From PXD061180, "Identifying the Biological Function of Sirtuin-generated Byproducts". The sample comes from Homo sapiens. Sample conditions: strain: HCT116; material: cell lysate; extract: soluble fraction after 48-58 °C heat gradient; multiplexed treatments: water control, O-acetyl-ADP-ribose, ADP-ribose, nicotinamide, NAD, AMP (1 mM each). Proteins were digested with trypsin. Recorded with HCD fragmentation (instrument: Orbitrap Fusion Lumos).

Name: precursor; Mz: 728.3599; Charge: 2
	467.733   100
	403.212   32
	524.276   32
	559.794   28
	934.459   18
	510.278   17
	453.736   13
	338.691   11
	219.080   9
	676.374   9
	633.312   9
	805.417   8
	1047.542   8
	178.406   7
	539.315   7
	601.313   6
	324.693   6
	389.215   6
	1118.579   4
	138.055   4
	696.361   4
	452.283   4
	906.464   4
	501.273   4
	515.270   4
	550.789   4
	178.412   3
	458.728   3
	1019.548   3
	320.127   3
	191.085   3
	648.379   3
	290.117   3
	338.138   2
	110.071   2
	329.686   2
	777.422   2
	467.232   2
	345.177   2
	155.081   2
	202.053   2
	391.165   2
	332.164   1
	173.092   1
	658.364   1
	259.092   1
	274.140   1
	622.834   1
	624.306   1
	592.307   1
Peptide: (tmtpro)-FSHEEIAM(ox)AT
How sure: confident
Calculated mass: 1454.7036 Da
Cleavages seen: 8 of 9
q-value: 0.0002
Source protein: Fructose-bisphosphate aldolase A (ALDOA, P04075)
Taxon: Homo sapiens
Measured neutral mass: 1454.705 Da
Termini: one end was not made by the enzyme
Residues the ladder does not order: A9-T10
Fragment assignments:
immonium H	110.071
y2-H2O	173.092
AM(ox)-CO internal	191.085
AM(ox) internal	219.080
EE internal	259.092
y3-CH4SO	274.140
AM(ox)A internal	290.117
y3-H2O	320.127
IAM(ox) internal	332.164
y3	338.138
y4-CH4SO	345.177
y4-H2O	391.165
b1	452.283
b5-H2O++	458.728
b5++	467.733
b6-H2O++	515.270
b6++	524.276
b2	539.315
b7-H2O++	550.789
b7++	559.794
b8-H2O++	624.306
b8++	633.312
a3	648.379
b3-H2O	658.364
b3	676.374
precursor-CH4SO++	696.361
a4	777.422
b4	805.417
a5	906.464
b5	934.459
a6	1019.548
b6	1047.542
b7	1118.579